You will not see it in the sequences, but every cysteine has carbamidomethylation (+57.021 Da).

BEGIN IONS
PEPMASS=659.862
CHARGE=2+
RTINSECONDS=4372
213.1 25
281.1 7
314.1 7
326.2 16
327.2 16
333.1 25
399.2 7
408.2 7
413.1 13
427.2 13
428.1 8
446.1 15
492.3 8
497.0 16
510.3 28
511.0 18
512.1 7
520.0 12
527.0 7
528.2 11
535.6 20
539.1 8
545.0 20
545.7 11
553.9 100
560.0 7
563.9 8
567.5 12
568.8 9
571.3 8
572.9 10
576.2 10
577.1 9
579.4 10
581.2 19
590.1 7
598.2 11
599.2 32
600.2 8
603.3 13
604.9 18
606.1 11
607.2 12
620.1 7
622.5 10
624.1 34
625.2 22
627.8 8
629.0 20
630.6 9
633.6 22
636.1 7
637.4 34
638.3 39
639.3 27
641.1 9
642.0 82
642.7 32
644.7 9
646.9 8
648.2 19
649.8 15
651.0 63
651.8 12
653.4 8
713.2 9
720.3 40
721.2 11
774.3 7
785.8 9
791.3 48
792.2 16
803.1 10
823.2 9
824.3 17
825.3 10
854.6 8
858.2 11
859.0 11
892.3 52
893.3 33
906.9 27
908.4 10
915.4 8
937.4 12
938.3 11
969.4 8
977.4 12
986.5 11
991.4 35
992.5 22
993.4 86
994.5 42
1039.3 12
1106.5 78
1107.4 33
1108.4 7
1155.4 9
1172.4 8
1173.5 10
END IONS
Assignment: IVITTANCIWK
P(correct): 50%
Close rivals: LVITTANCIWK 50%
Leucine and isoleucine cannot be told apart here.
Peak identities under the best match: b2 at 213.1, b3 at 326.2, y2 at 333.1, a4 at 399.2, b4 at 427.2, y3 at 446.1, b5-18 at 510.3, b5 at 528.2, y9^2 at 553.9, a6 at 571.3, b6-18 at 581.2, b6 at 599.2, b6 iso1 at 600.2, y10^2 at 603.3, precursor-18^2 at 651.0, y5 at 720.3, y5 iso1 at 721.2, y6-17 at 774.3, y6 at 791.3, y6 iso1 at 792.2, y7 at 892.3, y7 iso1 at 893.3, b9-17 at 969.4, b9 at 986.5, y8 at 993.4, y8 iso1 at 994.5, y9 at 1106.5, y9 iso1 at 1107.4

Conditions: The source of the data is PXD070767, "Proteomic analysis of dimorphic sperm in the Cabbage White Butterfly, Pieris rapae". The sample analysed here came from Pieris rapae rapae. Sample conditions: health: wild-caught adult male. Proteins were proteolysed with trypsin. The spectra come from Orbitrap Fusion Lumos, and fragmentation was by CID. Fragment masses are of low resolution, good to about 0.5 m/z.